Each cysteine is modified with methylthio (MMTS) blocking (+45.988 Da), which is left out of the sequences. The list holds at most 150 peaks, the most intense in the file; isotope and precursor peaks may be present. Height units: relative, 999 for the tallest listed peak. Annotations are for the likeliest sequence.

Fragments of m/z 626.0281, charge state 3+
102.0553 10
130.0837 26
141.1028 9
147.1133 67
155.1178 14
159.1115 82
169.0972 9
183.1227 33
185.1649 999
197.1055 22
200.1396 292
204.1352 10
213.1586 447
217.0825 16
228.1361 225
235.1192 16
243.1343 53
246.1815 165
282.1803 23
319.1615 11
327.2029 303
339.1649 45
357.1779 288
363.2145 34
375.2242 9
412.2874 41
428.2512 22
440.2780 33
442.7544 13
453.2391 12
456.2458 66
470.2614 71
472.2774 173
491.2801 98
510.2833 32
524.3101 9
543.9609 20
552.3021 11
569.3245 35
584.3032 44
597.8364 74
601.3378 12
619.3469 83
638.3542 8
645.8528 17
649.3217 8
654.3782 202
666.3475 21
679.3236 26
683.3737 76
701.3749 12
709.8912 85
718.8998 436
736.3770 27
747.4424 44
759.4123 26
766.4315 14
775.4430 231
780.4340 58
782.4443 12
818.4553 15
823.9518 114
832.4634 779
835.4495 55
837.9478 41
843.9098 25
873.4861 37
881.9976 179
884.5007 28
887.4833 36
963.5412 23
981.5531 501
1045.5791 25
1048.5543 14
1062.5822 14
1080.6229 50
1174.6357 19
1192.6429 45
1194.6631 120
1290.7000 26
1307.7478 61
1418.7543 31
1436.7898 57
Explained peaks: 147.11 y(1) +K | 246.18 y(2) +V | 375.22 y(3) +E | 472.28 y(4) +P | 619.35 y(5) +F | 747.44 y(6) +K | 884.50 y(7) +H | 442.75 y(7)^2+ | 981.55 y(8) +P | 491.28 y(8)^2+ | 1080.62 y(9) +V | 1194.66 y(10) +N | 597.84 y(10)^2+ | 1307.75 y(11) +I | 654.38 y(11)^2+ | 1436.79 y(12) +E | 718.90 y(12)^2+ | 775.44 y(13)^2+ +I | 832.46 y(14)^2+ +N | 882.00 y(15)^2+ +V | 213.16 b(2) +IV | 327.20 b(3) +N | 569.32 b(5) +IE | 601.34 y(5)-H2O | 963.54 y(8)-H2O | 709.89 y(12)-H2O^2+ | 766.43 y(13)-H2O^2+ | 823.95 y(14)-NH3^2+ | 873.49 y(15)-NH3^2+ | 552.30 b(5)-NH3 | 185.16 a(2) | 200.14 internal NI-CO | 228.14 internal NI | 235.12 internal PH | 243.13 internal IE | 339.16 internal NIE-H2O | 357.18 internal NIE | 363.21 internal PHK | 456.25 internal VNIE | 470.26 internal NIEI | 510.28 internal PHKF | 736.38 internal PHKFPE | 102.06 immonium E
Peptide call: IVNIEINVPHKFPEVK (99%)
Mods: none | Calculated mass: 1875.0618 Da | Error: +0.3 ppm | Share of listed intensity explained: 86% | Backbone bonds with an ion: 15 of 15 | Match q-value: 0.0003 | Neutral mass: 1875.062 Da | Stretches of unproven order: none

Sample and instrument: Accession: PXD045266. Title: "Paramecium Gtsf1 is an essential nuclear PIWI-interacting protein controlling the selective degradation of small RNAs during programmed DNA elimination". Sample from Paramecium triaurelia. Sample details: strain: 51; material: whole cells; time: about 1.5 h before onset of autogamy; extract: anti-FLAG immunoprecipitation. Proteolysis: trypsin. The instrument was LTQ Orbitrap Elite.